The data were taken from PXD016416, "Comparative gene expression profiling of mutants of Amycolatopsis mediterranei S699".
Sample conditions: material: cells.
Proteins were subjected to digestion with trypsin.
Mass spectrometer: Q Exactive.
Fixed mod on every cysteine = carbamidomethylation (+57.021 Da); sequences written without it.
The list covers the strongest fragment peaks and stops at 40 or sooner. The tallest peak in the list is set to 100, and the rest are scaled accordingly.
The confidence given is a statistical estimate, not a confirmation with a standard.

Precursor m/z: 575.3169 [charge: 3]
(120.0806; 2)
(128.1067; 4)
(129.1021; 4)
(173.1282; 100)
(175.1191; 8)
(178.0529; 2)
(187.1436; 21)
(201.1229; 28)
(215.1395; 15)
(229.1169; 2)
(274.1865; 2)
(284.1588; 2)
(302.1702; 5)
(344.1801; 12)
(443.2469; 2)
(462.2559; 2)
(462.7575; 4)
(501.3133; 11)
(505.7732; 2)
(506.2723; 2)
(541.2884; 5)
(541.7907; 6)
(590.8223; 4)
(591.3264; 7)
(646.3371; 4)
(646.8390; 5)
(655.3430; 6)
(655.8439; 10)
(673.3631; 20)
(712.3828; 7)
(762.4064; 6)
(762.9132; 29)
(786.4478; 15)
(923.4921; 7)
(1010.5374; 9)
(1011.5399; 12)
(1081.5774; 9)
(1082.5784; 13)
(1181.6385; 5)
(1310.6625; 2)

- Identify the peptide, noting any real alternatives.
  TVTLEVASHLGDNLVR, 99%

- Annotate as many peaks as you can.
  173.1282 (a2); 175.1191 (y1); 187.1436 (int. TL-28); 201.1229 (b2); 215.1395 (int. TL); 229.1169 (int. EV); 274.1865 (y2); 284.1588 (b3-18); 302.1702 (b3); 344.1801 (int. TLE); 443.2469 (int. VTLE); 462.2559 (y8^2+); 501.3133 (y4); 505.7732 (y9^2+); 506.2723 (y9^2+ isotope); 541.2884 (y10^2+); 541.7907 (y10^2+ isotope); 590.8223 (y11^2+); 646.3371 (y12-18^2+); 646.8390 (y12-17^2+); 655.3430 (y12^2+); 673.3631 (y6); 762.4064 (y14^2+); 786.4478 (y7); 923.4921 (y8); 1010.5374 (y9); 1081.5774 (y10)